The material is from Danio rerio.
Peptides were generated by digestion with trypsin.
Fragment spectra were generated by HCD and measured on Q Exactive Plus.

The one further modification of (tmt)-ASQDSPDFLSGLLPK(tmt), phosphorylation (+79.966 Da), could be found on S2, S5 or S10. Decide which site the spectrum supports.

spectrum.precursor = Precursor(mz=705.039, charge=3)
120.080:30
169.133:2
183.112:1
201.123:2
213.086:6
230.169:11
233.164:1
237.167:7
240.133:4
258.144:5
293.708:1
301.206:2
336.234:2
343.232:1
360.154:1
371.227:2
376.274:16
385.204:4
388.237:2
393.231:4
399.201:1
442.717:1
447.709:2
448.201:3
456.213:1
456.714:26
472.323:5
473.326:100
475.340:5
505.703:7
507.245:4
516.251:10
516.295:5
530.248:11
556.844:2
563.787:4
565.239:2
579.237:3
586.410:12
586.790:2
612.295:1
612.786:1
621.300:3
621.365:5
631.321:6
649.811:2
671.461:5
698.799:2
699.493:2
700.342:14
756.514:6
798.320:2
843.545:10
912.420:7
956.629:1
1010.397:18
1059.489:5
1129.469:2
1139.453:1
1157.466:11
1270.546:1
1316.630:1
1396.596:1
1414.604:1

S5 is the modified position, so the peptide reads (tmt)-ASQDS(ph)PDFLSGLLPK(tmt). The assignment to S5 agrees with b2+ at 388.237, b3+ at 516.295 and b4+ at 631.321, while the assignment to S2 does not. When tested against y6+ at 843.545, b7+ at 1010.397 and b8+ at 1157.466, the placement at S5 holds and the placement at S10 does not.

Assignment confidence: high
Ion assignments:
120.080,F immonium
183.112,int. LS-H2O
201.123,int. LS
213.086,int. PD
230.169,cleaved tag
237.167,y2++
240.133,int. LSG-H2O
258.144,int. LSG
293.708,y3++
301.206,b1+
360.154,int. PDF
371.227,int. LSGL
376.274,y1+
388.237,b2+
473.326,y2+
516.295,b3+
586.410,y3+
631.321,b4+
699.493,y4+
700.342,b5-H3PO4+
756.514,y5+
798.320,b5+
843.545,y6+
912.420,b7-H3PO4+
956.629,y7+
1010.397,b7+
1059.489,b8-H3PO4+
1129.469,a8+
1139.453,b8-H2O+
1157.466,b8+
1270.546,b9+
1316.630,b11-H3PO4+
1396.596,b11-H2O+
1414.604,b11+